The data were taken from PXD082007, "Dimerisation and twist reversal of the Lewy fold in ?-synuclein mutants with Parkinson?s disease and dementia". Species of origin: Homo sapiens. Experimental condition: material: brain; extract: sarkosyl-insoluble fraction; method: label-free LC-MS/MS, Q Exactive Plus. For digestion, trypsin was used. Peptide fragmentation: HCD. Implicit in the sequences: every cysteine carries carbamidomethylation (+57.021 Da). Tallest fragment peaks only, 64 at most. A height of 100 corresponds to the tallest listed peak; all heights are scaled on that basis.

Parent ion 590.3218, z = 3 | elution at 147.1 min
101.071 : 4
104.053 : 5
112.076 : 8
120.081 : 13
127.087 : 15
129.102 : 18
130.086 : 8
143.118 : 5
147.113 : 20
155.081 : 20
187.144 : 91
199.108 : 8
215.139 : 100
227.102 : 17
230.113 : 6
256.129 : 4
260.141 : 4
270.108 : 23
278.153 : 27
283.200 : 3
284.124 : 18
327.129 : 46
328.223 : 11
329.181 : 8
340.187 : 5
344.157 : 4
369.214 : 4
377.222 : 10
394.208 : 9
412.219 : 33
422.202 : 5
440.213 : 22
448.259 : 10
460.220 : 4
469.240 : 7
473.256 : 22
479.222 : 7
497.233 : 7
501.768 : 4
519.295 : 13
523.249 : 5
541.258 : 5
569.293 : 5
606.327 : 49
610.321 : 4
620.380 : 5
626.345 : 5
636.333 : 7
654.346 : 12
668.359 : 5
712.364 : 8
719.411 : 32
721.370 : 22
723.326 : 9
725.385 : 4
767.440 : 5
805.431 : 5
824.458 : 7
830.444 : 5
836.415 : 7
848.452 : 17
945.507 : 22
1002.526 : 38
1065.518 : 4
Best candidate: TLIPGDGIGPEISAAVMK - 99%
Elemental formula: C78H133N19O25S; Calculated mass: 1767.9441 Da; Matched intensity: 81%; Cleavages seen: 13 of 17; Taxon: Homo sapiens; Residues whose order the peaks leave open: T1-L2, P4-G7
Peak assignments:
imm(M) 104.05
internal PG-CO 127.09
y1-H2O 129.10
y1-NH3 130.09
y1 147.11
internal PG 155.08
a2 187.14
internal PE-CO 199.11
b2 215.14
internal PE 227.10
internal SAA 230.11
y2-H2O 260.14
internal PGD 270.11
y2 278.15
internal GPE 284.12
internal PGDG 327.13
b3 328.22
internal SAAV 329.18
internal PEI 340.19
y3 377.22
internal PGDGI 440.21
y4 448.26
y9(2+) 473.26
internal PGDGIG 497.23
y10(2+) 501.77
y5 519.30
internal PEISAA 569.29
y6 606.33
b7-H2O 636.33
b7 654.35
y15-H2O(2+) 712.36
y7 719.41
y15(2+) 721.37
y8-H2O 830.44
y8 848.45
y9 945.51
y10 1002.53